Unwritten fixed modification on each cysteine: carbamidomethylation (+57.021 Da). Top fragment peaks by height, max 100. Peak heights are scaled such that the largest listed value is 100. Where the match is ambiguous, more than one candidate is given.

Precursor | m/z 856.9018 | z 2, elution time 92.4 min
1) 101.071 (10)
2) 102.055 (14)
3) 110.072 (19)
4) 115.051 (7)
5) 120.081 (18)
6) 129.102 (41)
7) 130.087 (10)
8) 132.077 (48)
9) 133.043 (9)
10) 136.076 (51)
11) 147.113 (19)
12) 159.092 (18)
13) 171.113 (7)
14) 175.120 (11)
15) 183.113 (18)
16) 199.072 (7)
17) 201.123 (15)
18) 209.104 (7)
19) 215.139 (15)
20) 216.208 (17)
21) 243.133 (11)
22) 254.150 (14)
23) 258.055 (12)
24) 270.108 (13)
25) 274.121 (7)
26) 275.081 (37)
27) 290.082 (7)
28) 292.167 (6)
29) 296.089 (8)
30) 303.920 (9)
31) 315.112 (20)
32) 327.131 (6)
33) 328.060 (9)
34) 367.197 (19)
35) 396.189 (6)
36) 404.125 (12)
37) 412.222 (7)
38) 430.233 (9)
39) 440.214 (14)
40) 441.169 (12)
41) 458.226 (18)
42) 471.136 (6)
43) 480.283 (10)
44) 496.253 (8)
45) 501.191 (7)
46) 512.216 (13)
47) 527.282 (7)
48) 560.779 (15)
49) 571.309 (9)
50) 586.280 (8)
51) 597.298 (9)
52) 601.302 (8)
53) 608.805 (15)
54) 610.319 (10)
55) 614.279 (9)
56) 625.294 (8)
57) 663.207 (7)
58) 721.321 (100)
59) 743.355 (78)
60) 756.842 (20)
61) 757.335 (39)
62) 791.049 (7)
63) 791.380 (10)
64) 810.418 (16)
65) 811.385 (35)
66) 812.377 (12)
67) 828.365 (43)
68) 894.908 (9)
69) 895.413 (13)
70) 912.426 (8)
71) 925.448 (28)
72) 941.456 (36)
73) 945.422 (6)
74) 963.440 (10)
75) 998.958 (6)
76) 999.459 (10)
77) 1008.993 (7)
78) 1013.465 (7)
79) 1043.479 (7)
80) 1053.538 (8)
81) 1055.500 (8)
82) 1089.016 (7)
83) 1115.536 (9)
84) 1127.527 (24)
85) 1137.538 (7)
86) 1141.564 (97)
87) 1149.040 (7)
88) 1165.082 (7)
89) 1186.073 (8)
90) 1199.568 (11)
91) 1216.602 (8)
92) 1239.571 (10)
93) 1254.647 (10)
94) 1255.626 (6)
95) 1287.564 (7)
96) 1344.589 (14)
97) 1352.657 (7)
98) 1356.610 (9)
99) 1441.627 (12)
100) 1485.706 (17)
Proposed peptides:
  LSAPGCWLACTSFSR, probability 0.99
PTMs: only the fixed ones
Error: +4.7 ppm
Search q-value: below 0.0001
Protein match: Proteolipid protein 2 (Plp2, Q9R1Q7)
Taxon: Mus musculus
Order not fixed by the main ion series: L1-S2, S12-S14
Annotated peaks: y12++ (721.321); y7 (828.365); y6 (757.335); y8 (941.456); y9 (1127.527); int PGC (315.112); y13++ (756.842); b2-H2O (183.113); F immonium (120.081); W immonium (159.092); b2 (201.123); b3-H2O (254.150); y11 (1344.589); y12 (1441.627); y1 (175.120); C(cam) immonium (133.043); int PGCWL (614.279); y5 (597.298); y4 (496.253); int PGCW (501.191); y10 (1287.564)

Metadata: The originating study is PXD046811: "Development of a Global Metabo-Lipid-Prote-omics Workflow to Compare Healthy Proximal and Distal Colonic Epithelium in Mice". The specimen is from Mus musculus. MTBE/MeOH/NH4Cl extraction; protein pellet lysed in urea, reduced, alkylated, trypsin digested, C18 desalted; nanoLC Q Exactive HF-X, DDA, positive mode. Recorded for this sample: genotype: wild type; health: healthy. Protein cleavage by trypsin. Data were collected with HCD fragmentation on Q Exactive HF-X.